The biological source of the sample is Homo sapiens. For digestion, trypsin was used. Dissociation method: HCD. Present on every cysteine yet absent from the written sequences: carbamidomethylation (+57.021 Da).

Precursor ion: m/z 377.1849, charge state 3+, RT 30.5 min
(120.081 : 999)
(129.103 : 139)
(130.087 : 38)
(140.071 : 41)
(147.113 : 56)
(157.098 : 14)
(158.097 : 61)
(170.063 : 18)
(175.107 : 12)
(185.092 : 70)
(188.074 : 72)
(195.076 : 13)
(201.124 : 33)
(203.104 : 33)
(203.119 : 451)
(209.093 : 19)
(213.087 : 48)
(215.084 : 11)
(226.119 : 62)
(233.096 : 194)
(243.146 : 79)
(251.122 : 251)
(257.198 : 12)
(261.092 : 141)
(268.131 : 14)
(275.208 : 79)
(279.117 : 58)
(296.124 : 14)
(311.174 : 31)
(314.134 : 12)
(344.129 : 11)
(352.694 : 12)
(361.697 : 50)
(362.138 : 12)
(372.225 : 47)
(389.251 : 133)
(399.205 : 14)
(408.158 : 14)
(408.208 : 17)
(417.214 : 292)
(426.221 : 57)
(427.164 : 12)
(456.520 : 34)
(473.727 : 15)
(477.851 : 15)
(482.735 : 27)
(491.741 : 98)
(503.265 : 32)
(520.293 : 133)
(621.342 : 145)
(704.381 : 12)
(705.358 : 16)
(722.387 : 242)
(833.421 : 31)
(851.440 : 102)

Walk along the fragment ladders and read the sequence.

Precursor m/z 377.1849 at 3+ works out to 1128.533 Da neutral mass.

y ladder as read from the C-terminus, with water plus a proton (19.018) as the base:
y1 147.113: +128.095 = K
y2 275.208: +128.095 = K
y3 389.251: +114.043 = N
y4 520.293: +131.042 = M
y5 621.342: +101.049 = T
y6 722.387: +101.045 = T
y7 851.440: +129.053 = E
Spacing between the final y ion and MH+: 278.10 = a mass that would fit D + Y, or F + M

Take a proton (1.007) as the start and read the b series from the N-terminus:
b2 279.117: +278.110 = a mass that would fit D + Y, or F + M
b3 408.158: +129.041 = E

The steps fix (278.110 Da)ETTMNKK, where a mass stands for residues that they leave open.

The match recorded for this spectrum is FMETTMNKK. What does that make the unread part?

FM weighs 278.109, for the gap of 278.110.
The peptide's calculated mass is 1128.531 Da.

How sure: very high, 99%
Interpreted peaks: y1 +K 147.113, y2 +K 275.208, y3 +N 389.251, y4 +M 520.293, y5 +T 621.342, y5^2 311.174, y6 +T 722.387, y6^2 361.697, y7 +E 851.440, y7^2 426.221, y8^2 +M 491.741, b2 +FM 279.117, b3 +E 408.158, y1-18 129.103, y1-17 130.087, y2-18 257.198, y3-17 372.225, y4-17 503.265, y6-18 704.381, y6-17 705.358, y6-18^2 352.694, y7-18 833.421, y7-18^2 417.214, y8-18^2 482.735, a2 251.122, TT-28 internal 175.107, TT-18 internal 185.092, TT internal 203.104, TM-18 internal 215.084, TM internal 233.096, NK internal 243.146, ME internal 261.092, MET-18 internal 344.129, MET internal 362.138, Imm-F 120.081